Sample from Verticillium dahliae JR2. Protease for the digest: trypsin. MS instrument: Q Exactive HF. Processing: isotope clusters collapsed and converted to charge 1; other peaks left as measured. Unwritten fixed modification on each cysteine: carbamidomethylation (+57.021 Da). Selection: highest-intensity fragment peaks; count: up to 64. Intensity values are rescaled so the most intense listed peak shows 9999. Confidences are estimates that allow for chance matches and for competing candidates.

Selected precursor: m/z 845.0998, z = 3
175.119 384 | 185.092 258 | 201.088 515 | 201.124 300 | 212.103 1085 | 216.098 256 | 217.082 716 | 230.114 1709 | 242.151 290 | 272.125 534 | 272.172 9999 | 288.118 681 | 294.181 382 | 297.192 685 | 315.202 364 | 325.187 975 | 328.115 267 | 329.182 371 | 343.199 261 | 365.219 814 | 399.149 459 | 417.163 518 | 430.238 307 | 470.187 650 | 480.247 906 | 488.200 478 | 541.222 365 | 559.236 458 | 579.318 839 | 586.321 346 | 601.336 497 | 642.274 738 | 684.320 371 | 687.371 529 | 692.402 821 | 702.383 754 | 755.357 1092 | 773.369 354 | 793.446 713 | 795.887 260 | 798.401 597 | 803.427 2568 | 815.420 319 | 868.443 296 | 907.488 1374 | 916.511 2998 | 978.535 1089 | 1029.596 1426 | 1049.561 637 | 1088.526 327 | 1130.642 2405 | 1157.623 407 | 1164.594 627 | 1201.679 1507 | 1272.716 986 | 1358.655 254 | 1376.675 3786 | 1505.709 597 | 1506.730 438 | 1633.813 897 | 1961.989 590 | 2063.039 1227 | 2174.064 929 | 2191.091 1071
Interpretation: AASIQTTNLKEPDDAANTLVDAFK, probability 99%
Molecular formula: C109H177N29O40 | Theoretical neutral mass: 2532.2708 Da | Cleavages seen: 17 of 23 | Protein's organism: Verticillium dahliae | Residues the ladder does not order: A1-S3, T7-L9, P12-D13, F23-K24
Marked peaks:
b3-18: 212.103
b3: 230.114
y2: 294.181
a4: 315.202
b4-18: 325.187
internal PDD: 328.115
internal SIQ: 329.182
b4: 343.199
y3: 365.219
internal PDDA: 399.149
internal PDDAA: 470.187
y4: 480.247
y5: 579.318
y6: 692.402
y7: 793.446
y8: 907.488
y9: 978.535
y10: 1049.561
b11: 1157.623
y11: 1164.594
y13-18: 1358.655
y13: 1376.675
y14: 1505.709
y15: 1633.813
y18: 1961.989
y19: 2063.039
y20-17: 2174.064
y20: 2191.091